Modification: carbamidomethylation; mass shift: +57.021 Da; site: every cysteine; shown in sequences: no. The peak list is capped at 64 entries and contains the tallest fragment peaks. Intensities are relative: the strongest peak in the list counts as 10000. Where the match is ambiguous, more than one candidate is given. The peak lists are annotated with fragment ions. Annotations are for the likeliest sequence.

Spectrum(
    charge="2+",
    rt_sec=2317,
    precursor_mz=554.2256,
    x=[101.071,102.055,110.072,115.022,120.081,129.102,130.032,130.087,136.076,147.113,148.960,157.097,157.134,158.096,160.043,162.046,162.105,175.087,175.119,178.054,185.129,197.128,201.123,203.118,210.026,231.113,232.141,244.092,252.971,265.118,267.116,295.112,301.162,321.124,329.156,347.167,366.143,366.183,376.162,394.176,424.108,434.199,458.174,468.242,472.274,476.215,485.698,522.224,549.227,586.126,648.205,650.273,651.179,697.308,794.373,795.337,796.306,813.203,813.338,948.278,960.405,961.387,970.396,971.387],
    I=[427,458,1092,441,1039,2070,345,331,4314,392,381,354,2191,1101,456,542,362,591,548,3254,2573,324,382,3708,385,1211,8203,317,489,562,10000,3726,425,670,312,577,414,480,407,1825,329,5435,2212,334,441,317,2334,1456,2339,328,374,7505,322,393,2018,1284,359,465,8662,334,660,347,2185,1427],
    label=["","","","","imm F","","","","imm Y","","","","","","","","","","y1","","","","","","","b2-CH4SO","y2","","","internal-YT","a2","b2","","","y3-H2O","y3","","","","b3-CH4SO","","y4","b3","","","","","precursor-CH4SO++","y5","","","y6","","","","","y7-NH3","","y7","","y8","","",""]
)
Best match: M(+15.99)FYTDSN(+0.98)GR
Reliability: 0.99
Alternatives: none in contention
Formula: C46H66N12O18S
Calculated monoisotopic mass: 1106.4339 Da
Precursor error: +2.5 ppm
Intensity explained: 61%
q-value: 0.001
Protein: Alpha-mannosidase (RchiOBHm_Chr2g0099201, A0A2P6RLT0)
Measured neutral mass: 1106.437 Da

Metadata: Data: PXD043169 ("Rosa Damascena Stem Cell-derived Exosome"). Organism of origin: Rosa x damascena. Proteomic profiling of exosomes derived from Rosa damascena stem cells. Exosome proteins were separated by SDS-PAGE and the gel was cut into molecular-weight fractions that were digested and analysed by LC-MS/MS. Proteins lysed in SDS buffer by boiling, quantified by BCA, 20 µg separated by 12% SDS-PAGE, gel sliced into molecular-weight fractions, reduced, alkylated, in-gel trypsin digested, peptides extracted; LC-MS/MS on Q Exactive. Sample details: material: stem cell-derived exosome; extract: SDS-PAGE in-gel tryptic digest. Digestion of the proteins employed trypsin. Run on Q Exactive.